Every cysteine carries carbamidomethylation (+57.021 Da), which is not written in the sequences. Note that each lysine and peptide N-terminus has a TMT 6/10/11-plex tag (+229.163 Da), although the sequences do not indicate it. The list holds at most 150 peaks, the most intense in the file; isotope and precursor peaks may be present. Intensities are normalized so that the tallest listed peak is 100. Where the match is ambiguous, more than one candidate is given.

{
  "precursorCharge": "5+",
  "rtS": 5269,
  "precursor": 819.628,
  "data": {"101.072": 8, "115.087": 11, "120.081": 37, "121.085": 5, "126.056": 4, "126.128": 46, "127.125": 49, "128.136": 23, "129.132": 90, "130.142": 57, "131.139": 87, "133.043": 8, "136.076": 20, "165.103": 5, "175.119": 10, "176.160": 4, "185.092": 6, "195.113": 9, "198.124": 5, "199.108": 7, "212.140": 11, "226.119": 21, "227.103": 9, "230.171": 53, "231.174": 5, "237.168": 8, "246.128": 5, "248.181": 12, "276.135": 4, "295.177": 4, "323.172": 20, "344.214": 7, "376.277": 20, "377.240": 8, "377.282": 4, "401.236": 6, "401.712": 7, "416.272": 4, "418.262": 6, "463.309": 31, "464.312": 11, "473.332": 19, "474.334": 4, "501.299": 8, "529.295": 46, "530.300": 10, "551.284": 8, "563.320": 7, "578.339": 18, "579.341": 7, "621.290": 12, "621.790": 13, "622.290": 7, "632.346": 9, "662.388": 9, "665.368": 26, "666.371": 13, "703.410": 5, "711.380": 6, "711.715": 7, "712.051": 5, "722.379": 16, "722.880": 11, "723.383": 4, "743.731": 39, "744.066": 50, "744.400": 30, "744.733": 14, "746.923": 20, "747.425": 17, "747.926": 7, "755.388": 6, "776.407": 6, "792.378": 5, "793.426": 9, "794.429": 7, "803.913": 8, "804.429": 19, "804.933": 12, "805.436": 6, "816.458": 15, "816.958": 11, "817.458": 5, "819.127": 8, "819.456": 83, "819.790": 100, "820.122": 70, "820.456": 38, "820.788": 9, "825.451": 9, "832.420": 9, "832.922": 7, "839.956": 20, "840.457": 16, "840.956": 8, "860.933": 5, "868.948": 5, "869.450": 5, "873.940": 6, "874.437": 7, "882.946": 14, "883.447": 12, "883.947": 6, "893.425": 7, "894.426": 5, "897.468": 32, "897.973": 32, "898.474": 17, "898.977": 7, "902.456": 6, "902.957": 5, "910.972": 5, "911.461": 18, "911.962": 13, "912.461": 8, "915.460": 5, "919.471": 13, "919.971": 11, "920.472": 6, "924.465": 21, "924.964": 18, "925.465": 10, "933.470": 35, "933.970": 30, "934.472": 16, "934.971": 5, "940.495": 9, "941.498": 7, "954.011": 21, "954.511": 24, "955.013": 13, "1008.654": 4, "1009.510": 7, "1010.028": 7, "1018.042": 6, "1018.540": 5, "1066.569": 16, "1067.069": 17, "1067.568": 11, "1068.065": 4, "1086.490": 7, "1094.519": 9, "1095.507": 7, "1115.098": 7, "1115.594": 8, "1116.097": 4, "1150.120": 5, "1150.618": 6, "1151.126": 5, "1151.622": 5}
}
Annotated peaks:
m/z 175.119: y1
m/z 703.410: y9 2+
m/z 746.923: y10 2+
m/z 839.956: y12 2+
m/z 897.468: y13 2+
m/z 954.011: y14 2+
m/z 1018.042: y15 2+
m/z 1066.569: y16 2+
m/z 711.380: y16 3+
m/z 1115.098: y17 2+
m/z 743.731: y17 3+
m/z 344.214: b1
m/z 401.236: b2
m/z 529.295: b3
m/z 755.388: b5
m/z 1086.490: b8
m/z 722.379: b9 2+
m/z 803.913: b10 2+
m/z 832.420: b11 2+
m/z 882.946: b12 2+
m/z 933.470: b13 2+
m/z 873.940: b12-H2O 2+
m/z 924.465: b13-H2O 2+
m/z 501.299: a3
m/z 195.113: PP internal
m/z 198.124: QP-CO internal
m/z 199.108: TP internal
m/z 226.119: QP internal
m/z 227.103: PE internal
m/z 323.172: PPQ internal
m/z 551.284: PPQLD internal
m/z 915.460: PESEDK internal
m/z 101.072: Imm-Q
m/z 120.081: Imm-F
m/z 136.076: Imm-Y
m/z 230.171: tag ion
m/z 126.128: tag reporter
m/z 127.125: tag reporter
m/z 128.136: tag reporter
m/z 129.132: tag reporter
m/z 130.142: tag reporter
m/z 131.139: tag reporter
m/z 121.085: Imm-F isotope
m/z 231.174: tag ion isotope
m/z 530.300: b3 isotope
m/z 711.715: y16 3+ isotope
m/z 712.051: y16 3+ 2nd isotope
m/z 722.880: b9 2+ isotope
m/z 723.383: b9 2+ 2nd isotope
m/z 744.066: y17 3+ isotope
m/z 744.400: y17 3+ 2nd isotope
m/z 744.733: y17 3+ 3rd isotope
m/z 747.425: y10 2+ isotope
m/z 747.926: y10 2+ 2nd isotope
m/z 832.922: b11 2+ isotope
m/z 840.457: y12 2+ isotope
m/z 840.956: y12 2+ 2nd isotope
m/z 874.437: b12-H2O 2+ isotope
m/z 883.447: b12 2+ isotope
m/z 883.947: b12 2+ 2nd isotope
m/z 897.973: y13 2+ isotope
m/z 898.474: y13 2+ 2nd isotope
m/z 898.977: y13 2+ 3rd isotope
m/z 924.964: b13-H2O 2+ isotope
m/z 925.465: b13-H2O 2+ 2nd isotope
m/z 933.970: b13 2+ isotope
m/z 934.472: b13 2+ 2nd isotope
m/z 934.971: b13 2+ 3rd isotope
m/z 954.511: y14 2+ isotope
m/z 955.013: y14 2+ 2nd isotope
m/z 1018.540: y15 2+ isotope
m/z 1067.069: y16 2+ isotope
m/z 1067.568: y16 2+ 2nd isotope
m/z 1068.065: y16 2+ 3rd isotope
m/z 1115.594: y17 2+ isotope
m/z 1116.097: y17 2+ 2nd isotope
Best match: NGQPESEDKYGTTPPQLDADSSYFLYSKLR
Posterior probability: 99%
Modified residues: only the fixed ones | Matched intensity: 60% | Cleavages seen: 18 of 29 | Source protein: Ig-like domain-containing protein (A0A3Q1M3L6) | Precursor neutral mass: 4093.104 Da | Order taken from the database: P4-E5, S6-D8, A19-D20, S22-L29

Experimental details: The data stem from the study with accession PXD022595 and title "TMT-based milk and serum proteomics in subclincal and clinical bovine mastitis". Species sampled: Bos taurus. The sample: material: serum. The proteins had been digested by trypsin. Acquisition instrument: Q Exactive.